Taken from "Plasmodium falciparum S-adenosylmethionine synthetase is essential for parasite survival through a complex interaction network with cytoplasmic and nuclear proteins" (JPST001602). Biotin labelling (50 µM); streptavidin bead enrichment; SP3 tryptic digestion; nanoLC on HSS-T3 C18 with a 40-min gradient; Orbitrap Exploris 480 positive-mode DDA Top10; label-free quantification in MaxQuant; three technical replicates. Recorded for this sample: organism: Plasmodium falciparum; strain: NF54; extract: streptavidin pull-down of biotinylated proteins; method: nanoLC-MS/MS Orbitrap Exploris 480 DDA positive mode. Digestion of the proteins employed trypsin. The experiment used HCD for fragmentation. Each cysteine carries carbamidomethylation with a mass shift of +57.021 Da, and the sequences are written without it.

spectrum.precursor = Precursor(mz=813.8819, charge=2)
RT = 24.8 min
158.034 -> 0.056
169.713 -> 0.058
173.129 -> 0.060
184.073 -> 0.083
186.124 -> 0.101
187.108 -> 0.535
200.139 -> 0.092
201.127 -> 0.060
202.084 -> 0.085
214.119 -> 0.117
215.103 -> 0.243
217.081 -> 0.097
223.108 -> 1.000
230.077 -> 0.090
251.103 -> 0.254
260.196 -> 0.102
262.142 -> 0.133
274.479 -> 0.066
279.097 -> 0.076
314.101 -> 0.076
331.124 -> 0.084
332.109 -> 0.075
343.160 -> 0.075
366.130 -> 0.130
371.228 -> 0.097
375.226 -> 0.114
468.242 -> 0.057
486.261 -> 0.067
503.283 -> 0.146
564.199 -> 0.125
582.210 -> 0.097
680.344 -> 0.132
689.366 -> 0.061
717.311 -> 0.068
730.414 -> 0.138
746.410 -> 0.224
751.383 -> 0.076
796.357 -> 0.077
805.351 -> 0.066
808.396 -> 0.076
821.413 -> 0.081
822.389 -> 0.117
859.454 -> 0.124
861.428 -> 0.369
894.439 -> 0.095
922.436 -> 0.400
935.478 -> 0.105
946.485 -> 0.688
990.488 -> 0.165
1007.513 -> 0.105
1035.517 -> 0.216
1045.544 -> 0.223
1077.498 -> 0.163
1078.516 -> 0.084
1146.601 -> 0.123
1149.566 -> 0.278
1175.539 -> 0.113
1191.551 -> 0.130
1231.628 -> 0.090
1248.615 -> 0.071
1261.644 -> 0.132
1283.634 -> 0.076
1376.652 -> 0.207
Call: SYDDTVSENIQLDK, high
Monoisotopic mass: 1625.7421 Da | Error: +4.4 ppm | Intensity explained: 41% | Observed mass: 1625.749 Da | Cleavage: one end was not made by the enzyme
Peak identities: {"262.142": "y2+", "375.226": "y3+", "503.283": "y4+", "730.414": "y6+", "859.454": "y7+", "946.485": "y8+", "1045.544": "y9+", "1146.601": "y10+", "1261.644": "y11+", "1376.652": "y12+", "251.103": "b2+", "366.130": "b3+", "582.210": "b5+", "486.261": "y4-NH3+", "564.199": "b5-H2O+", "223.108": "a2+", "314.101": "internal DDT-H2O", "331.124": "internal SEN", "332.109": "internal DDT"}